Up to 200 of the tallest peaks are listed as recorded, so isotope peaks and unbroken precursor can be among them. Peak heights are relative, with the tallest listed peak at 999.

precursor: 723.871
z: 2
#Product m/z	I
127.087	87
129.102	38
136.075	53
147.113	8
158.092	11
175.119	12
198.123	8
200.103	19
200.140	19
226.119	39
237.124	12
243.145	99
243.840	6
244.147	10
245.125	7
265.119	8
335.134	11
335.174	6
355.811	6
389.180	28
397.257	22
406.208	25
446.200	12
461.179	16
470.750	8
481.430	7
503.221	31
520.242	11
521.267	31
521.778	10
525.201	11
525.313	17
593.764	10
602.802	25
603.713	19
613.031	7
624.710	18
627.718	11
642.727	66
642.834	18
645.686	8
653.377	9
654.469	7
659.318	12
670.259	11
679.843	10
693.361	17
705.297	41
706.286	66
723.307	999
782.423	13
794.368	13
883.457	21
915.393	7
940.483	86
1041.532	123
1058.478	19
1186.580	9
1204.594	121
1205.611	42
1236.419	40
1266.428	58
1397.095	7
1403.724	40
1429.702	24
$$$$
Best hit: AK[Carbamyl]YTGTEQQHLK
Match confidence: fairly high, 90%
Modifications: carbamylation on K2 | Matched intensity: 31% | Bond coverage: 9 of 11 | Organism: Pseudomonas aeruginosa | Neutral mass: 1445.727 Da
Interpreted peaks: y1 at 147.113, y3 at 397.257, y4 at 525.313, y5 at 653.377, y6 at 782.423, y7 at 883.457, y8 at 940.483, y8++ at 470.750, y9 at 1041.532, y9++ at 521.267, y10 at 1204.594, y10++ at 602.802, b2 at 243.145, b3 at 406.208, b7 at 794.368, y1-H2O at 129.102, y10-H2O at 1186.580, y11-NH3++ at 679.843, b2-NH3 at 226.119, b3-NH3 at 389.180, int. YT-CO at 237.124, int. YT at 265.119, int. K[Carbamyl]Y at 335.174, imm Y at 136.075, b2 isotope at 244.147

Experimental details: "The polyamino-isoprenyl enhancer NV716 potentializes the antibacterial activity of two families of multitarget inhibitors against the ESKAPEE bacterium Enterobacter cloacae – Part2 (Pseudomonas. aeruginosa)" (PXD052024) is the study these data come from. Organism: Pseudomonas aeruginosa BWHPSA046. Experimental condition: strain: PAO1; material: total cell lysate; extract: streptavidin enrichment of desthiobiotin-clicked proteins. The proteins underwent trypsin digestion. The data come from Q Exactive Plus. Fragments with a clear isotope pattern were recalculated as singly charged ions.